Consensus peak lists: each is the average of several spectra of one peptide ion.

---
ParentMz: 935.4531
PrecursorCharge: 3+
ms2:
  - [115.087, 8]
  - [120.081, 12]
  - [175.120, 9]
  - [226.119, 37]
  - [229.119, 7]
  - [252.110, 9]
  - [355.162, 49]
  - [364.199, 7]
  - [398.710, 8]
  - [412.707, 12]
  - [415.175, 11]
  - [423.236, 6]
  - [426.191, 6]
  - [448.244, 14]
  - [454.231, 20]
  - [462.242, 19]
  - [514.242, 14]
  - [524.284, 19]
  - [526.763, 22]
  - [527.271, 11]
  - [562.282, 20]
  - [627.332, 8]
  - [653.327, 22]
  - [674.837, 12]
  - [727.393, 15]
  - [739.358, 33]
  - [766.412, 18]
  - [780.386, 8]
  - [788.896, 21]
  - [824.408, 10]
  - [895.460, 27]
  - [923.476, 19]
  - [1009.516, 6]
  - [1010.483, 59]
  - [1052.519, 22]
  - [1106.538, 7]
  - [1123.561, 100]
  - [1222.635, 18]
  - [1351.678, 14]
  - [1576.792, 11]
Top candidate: [Succinyl]-AHYVLMNVEAPQEVIDELETTFR (almost certain)
Modified residues: succinylation on the N-terminus
Protein match: Small ribosomal subunit protein bS6 (rpsF, P02358)
Protein positions: 57-79
Species: Escherichia coli
Peak identities:
1123.56,y9
1010.48,y8
355.16,internal-PQE
226.12,internal-PQ
895.46,y7
653.33,y5
788.90,y13(2+)
562.28,y9(2+)
454.23,internal-PQEV
524.28,y4
766.41,y6
1222.64,y10
1351.68,y11
120.08,F immonium
1576.79,y13
175.12,y1
780.39,y13-NH3(2+)
1106.54,y9-NH3
229.12,internal-VE
423.24,y3

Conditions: Organism of origin: Escherichia coli. How were the ions fragmented? By HCD.